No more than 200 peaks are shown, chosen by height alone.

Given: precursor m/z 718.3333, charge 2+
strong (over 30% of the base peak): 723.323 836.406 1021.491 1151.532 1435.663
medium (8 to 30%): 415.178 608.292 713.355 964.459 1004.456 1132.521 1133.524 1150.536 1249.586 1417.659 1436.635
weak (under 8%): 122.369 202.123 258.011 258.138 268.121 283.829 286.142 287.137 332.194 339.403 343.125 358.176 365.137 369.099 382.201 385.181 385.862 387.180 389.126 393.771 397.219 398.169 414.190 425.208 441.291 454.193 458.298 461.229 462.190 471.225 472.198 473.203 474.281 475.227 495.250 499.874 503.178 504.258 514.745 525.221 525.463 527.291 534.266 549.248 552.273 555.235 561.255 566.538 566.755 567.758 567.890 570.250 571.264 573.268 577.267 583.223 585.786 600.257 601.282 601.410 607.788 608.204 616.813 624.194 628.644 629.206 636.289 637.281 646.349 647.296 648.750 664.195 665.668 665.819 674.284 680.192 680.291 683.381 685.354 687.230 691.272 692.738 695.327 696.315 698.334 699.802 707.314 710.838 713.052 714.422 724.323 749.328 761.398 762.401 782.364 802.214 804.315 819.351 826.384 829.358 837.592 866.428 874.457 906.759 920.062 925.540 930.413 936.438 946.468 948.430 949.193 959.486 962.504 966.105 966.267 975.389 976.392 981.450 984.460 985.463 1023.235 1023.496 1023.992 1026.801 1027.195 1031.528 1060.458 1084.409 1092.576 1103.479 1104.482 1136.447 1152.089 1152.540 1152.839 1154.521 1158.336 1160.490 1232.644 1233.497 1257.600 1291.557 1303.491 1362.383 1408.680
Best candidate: DAVEGQIDFEGQK 99%
PTMs: none
Formula: C61H94N16O24
Precursor mass error: -7.4 ppm
Bond coverage: 9 of 12
Protein's organism: Periconia digitata
Fragment annotation:
a3 258.138
b3 286.142
y3 332.194
b4 415.178
b5-H2O 454.193
y4 461.229
internal FEGQ 462.190
b5 472.198
y10-H2O++ 566.755
b6-NH3 583.223
b6 600.257
y5 608.292
b7-H2O 695.327
b7-NH3 696.315
b7 713.355
y6 723.323
y6 isotope 724.323
y7 836.406
y8-H2O 946.468
y8 964.459
y9-NH3 1004.456
y9 1021.491
y10-H2O 1132.521
y10-NH3 1133.524
y10 1150.536
y11 1249.586
precursor 1435.663

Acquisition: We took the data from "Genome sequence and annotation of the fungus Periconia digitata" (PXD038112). The sample was obtained from Periconia digitata. Mycelium ground in liquid nitrogen, sequential Tris/NaCl/urea/guanidine extraction, reduction, alkylation, trypsin digestion, C18 cleanup; nanoUHPLC timsTOF Pro PASEF DDA, Aurora C18 column, 57 min gradient. Conditions of this sample: strain: Y3 (CNCM I-4278); material: mycelium. Protein cleavage by trypsin. Instrument of acquisition: timsTOF Pro.